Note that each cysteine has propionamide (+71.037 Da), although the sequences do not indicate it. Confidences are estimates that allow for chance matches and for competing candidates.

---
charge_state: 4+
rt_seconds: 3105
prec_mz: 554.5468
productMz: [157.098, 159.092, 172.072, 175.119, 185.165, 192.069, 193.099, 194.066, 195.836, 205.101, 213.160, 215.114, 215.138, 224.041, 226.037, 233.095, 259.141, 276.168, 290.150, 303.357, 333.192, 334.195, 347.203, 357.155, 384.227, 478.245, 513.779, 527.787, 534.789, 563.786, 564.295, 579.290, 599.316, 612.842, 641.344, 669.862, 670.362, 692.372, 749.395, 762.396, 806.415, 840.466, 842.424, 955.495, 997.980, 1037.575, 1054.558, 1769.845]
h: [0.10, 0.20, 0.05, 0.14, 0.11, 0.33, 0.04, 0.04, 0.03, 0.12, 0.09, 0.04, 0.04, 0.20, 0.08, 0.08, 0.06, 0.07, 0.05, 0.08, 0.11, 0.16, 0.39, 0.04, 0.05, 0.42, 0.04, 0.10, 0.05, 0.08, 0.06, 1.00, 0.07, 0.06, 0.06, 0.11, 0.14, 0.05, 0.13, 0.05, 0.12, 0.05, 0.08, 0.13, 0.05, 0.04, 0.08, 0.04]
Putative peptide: AKNHYEVLVLGGGAGGITMATR
Certainty: 0.99
Theoretical neutral mass: 2214.1579 Da
Precursor error: +0.1 ppm
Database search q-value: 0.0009
Taxon: Mus musculus
Measured neutral mass: 2214.158 Da
Termini: one end was not made by the enzyme
Assignments: 172.072 -> internal-GGG, 175.119 -> y1, 185.165 -> internal-VL-CO, 205.101 -> internal-TM-CO, 213.160 -> internal-VL, 215.138 -> internal-IT, 233.095 -> internal-TM, 259.141 -> y2-NH3, 276.168 -> y2, 290.150 -> y5²⁺, 347.203 -> y3, 478.245 -> y4, 527.787 -> b9²⁺, 579.290 -> y5, 612.842 -> b11²⁺, 641.344 -> b12²⁺, 669.862 -> b13²⁺, 670.362 -> b13²⁺ 13C, 692.372 -> y6, 749.395 -> y7, 762.396 -> b16²⁺, 806.415 -> y8, 842.424 -> b7, 955.495 -> b8, 1054.558 -> b9

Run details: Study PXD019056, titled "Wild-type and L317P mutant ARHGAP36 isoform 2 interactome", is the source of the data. The analysed material came from Mus musculus. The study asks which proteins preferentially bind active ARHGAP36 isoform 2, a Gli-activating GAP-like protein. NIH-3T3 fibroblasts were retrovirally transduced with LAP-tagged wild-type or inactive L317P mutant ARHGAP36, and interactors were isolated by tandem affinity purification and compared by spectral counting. The sample: strain: NIH-3T3; material: fibroblast cells; treatment: retroviral transduction of ARHGAP36-LAP; time: 24 hours after transduction; medium: DMEM with 10% calf serum; extract: LAP tandem affinity purification (anti-GFP and S-protein beads), on-bead digest. Protease for the digest: trypsin.